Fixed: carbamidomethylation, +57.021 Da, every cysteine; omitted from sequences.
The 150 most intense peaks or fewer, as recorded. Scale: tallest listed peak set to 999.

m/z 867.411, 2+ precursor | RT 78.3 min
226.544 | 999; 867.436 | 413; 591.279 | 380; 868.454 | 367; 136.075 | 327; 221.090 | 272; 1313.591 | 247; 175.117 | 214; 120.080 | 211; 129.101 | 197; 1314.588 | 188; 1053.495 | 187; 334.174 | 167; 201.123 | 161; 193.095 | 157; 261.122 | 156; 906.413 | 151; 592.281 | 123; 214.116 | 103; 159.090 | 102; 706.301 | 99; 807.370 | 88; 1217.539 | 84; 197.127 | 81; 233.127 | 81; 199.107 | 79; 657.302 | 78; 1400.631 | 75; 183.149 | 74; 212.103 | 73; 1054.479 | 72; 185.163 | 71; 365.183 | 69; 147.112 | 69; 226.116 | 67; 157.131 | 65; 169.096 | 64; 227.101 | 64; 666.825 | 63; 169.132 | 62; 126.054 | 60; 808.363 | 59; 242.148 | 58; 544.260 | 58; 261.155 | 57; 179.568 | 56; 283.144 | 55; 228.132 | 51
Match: GYLSPYFVTDPEAM(+15.99)K [99%]
Modified residues: oxidation on M14; Monoisotopic mass: 1732.8018 Da; Explained intensity: 50%; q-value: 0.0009; Observed mass: 1732.807 Da
Fragment ions: 591.279 (y5) | 136.075 (immonium Y) | 221.090 (b2) | 1313.591 (y11) | 120.080 (immonium F) | 129.101 (y1-H2O) | 1314.588 (y11 13C) | 1053.495 (y9) | 334.174 (b3) | 201.123 (int. LS) | 193.095 (a2) | 261.122 (int. PY) | 906.413 (y8) | 592.281 (y5 13C) | 706.301 (y6) | 233.127 (int. PY-CO) | 199.107 (int. PE-CO) | 657.302 (y11++) | 1400.631 (y12) | 365.183 (y3) | 147.112 (y1) | 227.101 (int. PE)

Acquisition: Recorded for this sample: material: tomb wall material. Protein digestion was performed with trypsin. The instrument was Orbitrap Exploris 480, and the fragmentation method was HCD.